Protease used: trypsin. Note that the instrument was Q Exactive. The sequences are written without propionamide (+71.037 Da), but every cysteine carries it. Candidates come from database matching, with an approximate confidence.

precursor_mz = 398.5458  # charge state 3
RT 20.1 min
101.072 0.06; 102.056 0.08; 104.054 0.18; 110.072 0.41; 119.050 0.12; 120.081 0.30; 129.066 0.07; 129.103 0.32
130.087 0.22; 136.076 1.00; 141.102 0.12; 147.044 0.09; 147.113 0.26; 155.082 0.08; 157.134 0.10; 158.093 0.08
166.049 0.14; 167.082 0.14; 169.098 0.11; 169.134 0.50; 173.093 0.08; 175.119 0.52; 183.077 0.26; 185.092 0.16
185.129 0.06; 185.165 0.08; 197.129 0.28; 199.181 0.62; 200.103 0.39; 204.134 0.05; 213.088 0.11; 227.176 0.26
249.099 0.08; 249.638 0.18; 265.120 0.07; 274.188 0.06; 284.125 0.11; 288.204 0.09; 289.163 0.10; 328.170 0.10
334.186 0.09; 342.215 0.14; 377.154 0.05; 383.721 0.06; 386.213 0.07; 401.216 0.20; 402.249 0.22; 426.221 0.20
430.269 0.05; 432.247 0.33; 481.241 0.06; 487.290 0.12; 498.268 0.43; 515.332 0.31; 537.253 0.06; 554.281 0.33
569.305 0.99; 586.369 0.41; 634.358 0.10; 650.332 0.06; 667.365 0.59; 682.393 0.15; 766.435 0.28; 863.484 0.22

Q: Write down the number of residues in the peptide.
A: Number of residues: 10.

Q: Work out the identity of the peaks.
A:
| m/z | ion |
|---|---|
| 175.119 | y1 +R |
| 289.163 | y2 +N |
| 426.221 | y3 +H |
| 554.281 | y4 +Q |
| 667.365 | y5 +L |
| 334.186 | y5^2 |
| 766.435 | y6 +V |
| 383.721 | y6^2 |
| 863.484 | y7 +P |
| 432.247 | y7^2 |
| 200.103 | b2 +AQ |
| 158.093 | y1-NH3 |
| 537.253 | y4-NH3 |
| 650.332 | y5-NH3 |
| 183.077 | b2-NH3 |
| 328.170 | internal MPV |
| 101.072 | Q immonium |
| 104.054 | M immonium |
| 110.072 | H immonium |

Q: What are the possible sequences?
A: AQMPVLQHNR
Chance of being right: 0.99

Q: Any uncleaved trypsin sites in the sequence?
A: No, none.

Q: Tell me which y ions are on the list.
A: y1, y2, y3, y4, y5, y6 and y7.

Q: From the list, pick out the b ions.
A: b2.